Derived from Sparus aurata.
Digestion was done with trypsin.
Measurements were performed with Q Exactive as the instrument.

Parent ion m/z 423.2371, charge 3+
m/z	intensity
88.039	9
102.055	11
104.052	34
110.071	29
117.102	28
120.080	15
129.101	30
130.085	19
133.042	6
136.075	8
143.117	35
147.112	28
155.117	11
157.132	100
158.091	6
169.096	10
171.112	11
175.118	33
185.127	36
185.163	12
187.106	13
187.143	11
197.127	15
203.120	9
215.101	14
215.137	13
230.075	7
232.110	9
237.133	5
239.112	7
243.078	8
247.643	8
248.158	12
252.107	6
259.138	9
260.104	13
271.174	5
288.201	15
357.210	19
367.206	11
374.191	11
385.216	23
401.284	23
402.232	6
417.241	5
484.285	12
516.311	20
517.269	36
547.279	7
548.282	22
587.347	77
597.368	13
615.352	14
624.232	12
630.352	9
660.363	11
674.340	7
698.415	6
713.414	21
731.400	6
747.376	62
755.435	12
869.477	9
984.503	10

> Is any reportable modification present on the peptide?
No modifications to list.

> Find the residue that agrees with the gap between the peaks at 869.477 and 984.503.
Subtraction gives 115.026, which matches the residue mass of aspartate (D) (115.027).

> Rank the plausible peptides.
ALVDNGTLVHTK
Assignment confidence: 0.99

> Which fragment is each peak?
147.11	y1
248.16	y2
385.22	y3
484.29	y4
597.37	y5
698.42	y6
755.44	y7
869.48	y8
984.50	y9
185.13	b2
129.10	y1-H2O
130.09	y1-NH3
367.21	y3-H2O
157.13	a2
88.04	imm D
110.07	imm H

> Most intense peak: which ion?
What appears at m/z 157.132 is a2, namely the first 2 residues (AL), charge 1+, minus CO.

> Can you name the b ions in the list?
b2.

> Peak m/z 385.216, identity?
m/z 385.216 is labelled y3, which refers to the last 3 residues (HTK), charge 1+.

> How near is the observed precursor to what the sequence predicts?
The calculated m/z comes out at 423.2383, for an error of -2.9 ppm.